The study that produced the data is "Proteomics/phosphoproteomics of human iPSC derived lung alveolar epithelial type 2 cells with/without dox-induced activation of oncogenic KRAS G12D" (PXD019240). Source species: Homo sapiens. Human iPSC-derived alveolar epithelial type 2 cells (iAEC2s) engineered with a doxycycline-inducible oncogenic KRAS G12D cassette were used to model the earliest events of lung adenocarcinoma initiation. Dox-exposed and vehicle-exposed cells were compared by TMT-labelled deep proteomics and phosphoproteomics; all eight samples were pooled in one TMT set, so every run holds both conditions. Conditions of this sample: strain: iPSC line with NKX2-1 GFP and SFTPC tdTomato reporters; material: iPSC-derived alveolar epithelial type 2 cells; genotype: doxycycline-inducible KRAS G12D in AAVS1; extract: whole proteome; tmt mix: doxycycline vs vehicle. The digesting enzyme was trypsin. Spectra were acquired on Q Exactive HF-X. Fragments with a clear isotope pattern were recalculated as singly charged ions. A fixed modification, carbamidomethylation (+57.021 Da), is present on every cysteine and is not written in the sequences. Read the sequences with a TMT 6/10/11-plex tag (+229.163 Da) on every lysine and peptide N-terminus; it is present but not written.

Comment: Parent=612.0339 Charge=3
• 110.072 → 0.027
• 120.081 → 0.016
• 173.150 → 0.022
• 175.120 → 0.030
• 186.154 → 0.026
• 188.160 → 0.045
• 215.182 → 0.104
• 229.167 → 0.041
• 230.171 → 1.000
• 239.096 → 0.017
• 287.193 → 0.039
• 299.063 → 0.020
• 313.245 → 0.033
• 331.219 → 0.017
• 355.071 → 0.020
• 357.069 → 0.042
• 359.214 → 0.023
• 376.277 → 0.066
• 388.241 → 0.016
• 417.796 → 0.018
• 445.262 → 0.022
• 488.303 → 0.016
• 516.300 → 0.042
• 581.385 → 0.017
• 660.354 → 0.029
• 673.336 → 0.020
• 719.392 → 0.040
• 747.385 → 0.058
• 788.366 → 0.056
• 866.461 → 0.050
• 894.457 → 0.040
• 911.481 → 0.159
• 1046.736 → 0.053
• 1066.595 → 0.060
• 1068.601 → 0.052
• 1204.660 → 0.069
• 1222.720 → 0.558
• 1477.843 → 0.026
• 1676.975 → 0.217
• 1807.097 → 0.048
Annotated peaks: 376.277 is y1 +K, 417.796 is y3++ +KT, 1046.736 is y5 +LV, 581.385 is y6++ +D, 359.214 is b1 +E, 673.336 is b4 +AQD, 788.366 is b5 +D, 331.219 is a1, 230.171 is tag ion
Peptide call: EAQDDLVKTK - 90%
Intensity explained: 39% | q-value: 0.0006 | Protein: Ezrin (EZR, P15311) | Position in protein: 451-460